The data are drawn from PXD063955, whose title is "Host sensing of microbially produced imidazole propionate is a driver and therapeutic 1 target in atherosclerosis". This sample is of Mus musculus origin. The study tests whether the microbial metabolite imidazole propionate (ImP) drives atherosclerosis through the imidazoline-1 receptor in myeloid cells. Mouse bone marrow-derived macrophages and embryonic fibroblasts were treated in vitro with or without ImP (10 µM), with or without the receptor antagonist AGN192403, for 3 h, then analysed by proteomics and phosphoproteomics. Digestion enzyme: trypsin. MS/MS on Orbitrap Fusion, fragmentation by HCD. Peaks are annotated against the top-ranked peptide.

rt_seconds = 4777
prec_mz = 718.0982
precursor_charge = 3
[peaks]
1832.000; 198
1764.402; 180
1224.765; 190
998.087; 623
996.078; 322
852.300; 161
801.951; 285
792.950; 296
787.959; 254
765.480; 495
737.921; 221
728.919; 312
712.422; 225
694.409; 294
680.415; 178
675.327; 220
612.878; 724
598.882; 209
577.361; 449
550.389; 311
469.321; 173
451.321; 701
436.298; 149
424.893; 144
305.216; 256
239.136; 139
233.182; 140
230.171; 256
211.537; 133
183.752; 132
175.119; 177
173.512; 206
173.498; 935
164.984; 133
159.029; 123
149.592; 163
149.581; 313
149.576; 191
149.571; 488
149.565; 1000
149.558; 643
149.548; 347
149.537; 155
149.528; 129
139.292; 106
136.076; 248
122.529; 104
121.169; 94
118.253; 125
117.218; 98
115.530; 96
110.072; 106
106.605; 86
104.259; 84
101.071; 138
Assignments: 451.32 = y1 +K(tmtpro), 550.39 = y2 +V, 765.48 = y4 +SQ, 469.32 = b3(2+) +(tmtpro)-K(tmtpro)LS, 577.36 = b5(2+) +SE, 612.88 = b6(2+) +A, 694.41 = b7(2+) +Y, 737.92 = b8(2+) +S, 801.95 = b9(2+) +Q, 728.92 = b8-H2O(2+), 792.95 = b9-H2O(2+), 712.42 = parent-NH3(3+), 101.07 = immonium Q, 136.08 = immonium Y, 305.22 = cleaved tag
Sequences that fit:
#1 (tmtpro)-K(tmtpro)LSSEAYSQVK(tmtpro) (prob. 99%)
Molecular formula: C78[13C]21H165N17[15N]6O28
Error: +0.3 ppm
Matched intensity: 35%
Protein: RNA cytosine C(5)-methyltransferase NSUN2 (Nsun2, Q1HFZ0)
Species: Mus musculus
Measured neutral mass: 2151.273 Da
Order not fixed by the main ion series: K1-S3, S4-E5